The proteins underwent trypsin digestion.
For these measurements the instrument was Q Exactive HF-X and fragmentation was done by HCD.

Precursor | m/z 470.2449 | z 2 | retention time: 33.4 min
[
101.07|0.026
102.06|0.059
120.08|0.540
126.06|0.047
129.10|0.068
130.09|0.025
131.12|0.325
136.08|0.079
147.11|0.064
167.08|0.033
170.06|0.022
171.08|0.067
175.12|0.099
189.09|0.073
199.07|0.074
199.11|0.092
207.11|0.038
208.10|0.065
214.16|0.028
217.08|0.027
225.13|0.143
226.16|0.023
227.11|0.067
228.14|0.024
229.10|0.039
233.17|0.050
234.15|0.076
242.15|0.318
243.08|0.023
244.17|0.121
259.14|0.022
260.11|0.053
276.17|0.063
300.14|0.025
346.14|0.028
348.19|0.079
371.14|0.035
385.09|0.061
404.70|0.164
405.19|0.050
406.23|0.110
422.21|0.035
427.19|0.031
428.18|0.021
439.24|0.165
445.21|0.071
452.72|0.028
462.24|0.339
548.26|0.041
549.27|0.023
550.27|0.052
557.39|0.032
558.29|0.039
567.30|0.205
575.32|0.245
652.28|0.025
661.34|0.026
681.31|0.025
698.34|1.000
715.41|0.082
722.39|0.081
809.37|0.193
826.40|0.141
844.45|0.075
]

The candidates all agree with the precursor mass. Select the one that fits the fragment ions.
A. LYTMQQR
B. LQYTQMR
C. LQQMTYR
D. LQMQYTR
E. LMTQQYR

Candidate D: LQMQYTR.

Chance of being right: 99%
Ion assignments: y1 +R at 175.12 | y2 +T at 276.17 | y3 +Y at 439.24 | y4 +Q at 567.30 | y5 +M at 698.34 | y6 +Q at 826.40 | b2 +LQ at 242.15 | y2-NH3 at 259.14 | y3-NH3 at 422.21 | y4-NH3 at 550.27 | y5-NH3 at 681.31 | y6-NH3 at 809.37 | y6-H2O++ at 404.70 | y6-NH3++ at 405.19 | b2-NH3 at 225.13 | a2 at 214.16 | int. QM at 260.11 | Q immonium at 101.07 | Y immonium at 136.08
Likely also present: ESFLNNSK, 2+, precursor 469.74. Ions: y1 at 147.11 | b2 at 217.08 | y2 at 234.15 | y3 at 348.19 | y4 at 462.24 | y5 at 575.32 | y6 at 722.39